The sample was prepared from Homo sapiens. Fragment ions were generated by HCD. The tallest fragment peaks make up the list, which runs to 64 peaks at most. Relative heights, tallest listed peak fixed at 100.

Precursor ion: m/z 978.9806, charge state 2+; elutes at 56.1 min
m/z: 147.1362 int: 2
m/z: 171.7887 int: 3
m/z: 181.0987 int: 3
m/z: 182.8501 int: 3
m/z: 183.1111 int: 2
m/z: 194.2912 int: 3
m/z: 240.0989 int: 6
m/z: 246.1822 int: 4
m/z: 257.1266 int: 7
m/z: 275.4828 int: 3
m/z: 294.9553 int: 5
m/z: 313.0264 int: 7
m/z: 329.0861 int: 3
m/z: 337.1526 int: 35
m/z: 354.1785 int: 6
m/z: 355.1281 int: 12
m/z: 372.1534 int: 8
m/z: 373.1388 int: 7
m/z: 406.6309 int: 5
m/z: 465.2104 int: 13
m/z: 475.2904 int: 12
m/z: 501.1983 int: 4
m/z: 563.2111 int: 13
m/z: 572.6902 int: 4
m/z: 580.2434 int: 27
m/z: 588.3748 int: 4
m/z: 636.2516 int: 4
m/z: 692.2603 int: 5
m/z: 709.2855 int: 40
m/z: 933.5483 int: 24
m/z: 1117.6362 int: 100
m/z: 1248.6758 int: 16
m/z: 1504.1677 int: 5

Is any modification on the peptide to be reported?
Yes, it bears cyclisation to pyroglutamate on the N-terminus.

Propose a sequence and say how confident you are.
[Gln->pyro-Glu]-QPQQDEMPSPTFLTQVK
Probability: 99%
Could also be: none found

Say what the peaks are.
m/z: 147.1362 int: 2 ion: ?
m/z: 171.7887 int: 3 ion: ?
m/z: 181.0987 int: 3 ion: a2
m/z: 182.8501 int: 3 ion: ?
m/z: 183.1111 int: 2 ion: ?
m/z: 194.2912 int: 3 ion: ?
m/z: 240.0989 int: 6 ion: ?
m/z: 246.1822 int: 4 ion: y2
m/z: 257.1266 int: 7 ion: int QQ
m/z: 275.4828 int: 3 ion: ?
m/z: 294.9553 int: 5 ion: ?
m/z: 313.0264 int: 7 ion: ?
m/z: 329.0861 int: 3 ion: ?
m/z: 337.1526 int: 35 ion: b3
m/z: 354.1785 int: 6 ion: int PQQ
m/z: 355.1281 int: 12 ion: int QDE-H2O
m/z: 372.1534 int: 8 ion: int QQD
m/z: 373.1388 int: 7 ion: int QDE
m/z: 406.6309 int: 5 ion: ?
m/z: 465.2104 int: 13 ion: b4
m/z: 475.2904 int: 12 ion: y4
m/z: 501.1983 int: 4 ion: int QQDE
m/z: 563.2111 int: 13 ion: b5-NH3
m/z: 572.6902 int: 4 ion: ?
m/z: 580.2434 int: 27 ion: b5
m/z: 588.3748 int: 4 ion: y5
m/z: 636.2516 int: 4 ion: ?
m/z: 692.2603 int: 5 ion: b6-NH3
m/z: 709.2855 int: 40 ion: b6
m/z: 933.5483 int: 24 ion: y8
m/z: 1117.6362 int: 100 ion: y10
m/z: 1248.6758 int: 16 ion: y11
m/z: 1504.1677 int: 5 ion: ?

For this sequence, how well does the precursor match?
The mass error is +8.6 ppm, as the calculated m/z is 978.9722.

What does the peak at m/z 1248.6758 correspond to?
The peak at m/z 1248.6758 belongs to y11, i.e. the last 11 residues (MPSPTFLTQVK), charge 1+.

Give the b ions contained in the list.
b3, b4, b5 and b6.

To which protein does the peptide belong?
Apolipoprotein C-II (APOC2, P02655), residues 25 to 41.